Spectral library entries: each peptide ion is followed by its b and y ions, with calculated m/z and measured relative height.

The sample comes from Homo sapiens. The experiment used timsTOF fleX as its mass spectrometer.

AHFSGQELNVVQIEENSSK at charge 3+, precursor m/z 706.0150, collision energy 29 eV
435.220 [18] <y4>
467.727 [37] <y8++>
492.730 [100] <b9++>
500.225 [11] <b5>
517.262 [41] <y9++>
542.265 [45] <b10++>
591.799 [34] <b11++>
628.284 [39] <b6>
712.370 [29] <b13++>
757.326 [27] <b7>
776.891 [39] <b14++>
806.389 [19] <y7>
870.410 [27] <b8>
934.448 [25] <y8>
941.950 [39] <b17++>
984.453 [29] <b9>
1033.516 [39] <y9>
1083.522 [24] <b10>
1182.590 [6] <b11>

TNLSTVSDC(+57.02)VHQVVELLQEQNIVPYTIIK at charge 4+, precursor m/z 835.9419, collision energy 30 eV
329.182 [82] <b3>
367.726 [33] <y6++>
416.214 [100] <b4>
474.329 [12] <y4>
734.445 [89] <y6>
833.513 [95] <y7>
946.597 [90] <y8>
948.480 [66] <b17++>
1012.510 [67] <b18++>
1060.640 [41] <y9>
1198.082 [66] <b21++>
1304.158 [95] <b23++>

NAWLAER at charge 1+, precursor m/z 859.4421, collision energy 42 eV
372.167 [69] <b3>
485.251 [71] <b4>
488.283 [35] <y4>
674.362 [100] <y5>
745.399 [28] <y6>

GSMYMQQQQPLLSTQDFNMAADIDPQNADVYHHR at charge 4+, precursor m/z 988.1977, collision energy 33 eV
276.101 [72] <b3>
439.165 [50] <b4>
570.205 [63] <b5>
698.264 [23] <b6>
732.853 [87] <y12++>
790.366 [60] <y13++>
825.885 [100] <y14++>
826.322 [54] <b7>
826.395 [79] <y6>
861.403 [96] <y15++>
954.381 [39] <b8>
983.945 [55] <y17++>
1082.439 [24] <b9>
1114.993 [58] <y19++>
1179.022 [54] <y20++>
1179.492 [77] <b10>
1229.546 [65] <y21++>
1273.062 [63] <y22++>
1329.604 [38] <y23++>
1405.660 [19] <b12>

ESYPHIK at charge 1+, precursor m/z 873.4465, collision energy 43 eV
380.145 [46] <b3>
397.256 [93] <y3>
494.309 [100] <y4>
614.257 [56] <b5>
727.341 [93] <b6>

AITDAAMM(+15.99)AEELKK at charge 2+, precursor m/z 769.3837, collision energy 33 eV
543.277 [100] <b6>
646.377 [17] <y5>
717.414 [36] <y6>
864.450 [98] <y7>
995.490 [39] <y8>
1066.527 [68] <y9>
1353.639 [66] <y12>

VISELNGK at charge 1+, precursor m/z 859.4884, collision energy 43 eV
318.177 [64] <y3>
542.318 [100] <b5>
560.304 [38] <y5>
647.336 [31] <y6>
656.361 [40] <b6>
760.420 [36] <y7>

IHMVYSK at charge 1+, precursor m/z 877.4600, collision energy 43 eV
382.191 [59] <b3>
397.208 [89] <y3>
496.277 [59] <y4>
627.317 [100] <y5>
644.323 [97] <b5>

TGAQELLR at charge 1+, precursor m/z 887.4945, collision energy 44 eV
358.172 [100] <b4>
401.287 [72] <y3>
487.215 [28] <b5>
600.299 [68] <b6>
713.383 [86] <b7>
786.447 [72] <y7>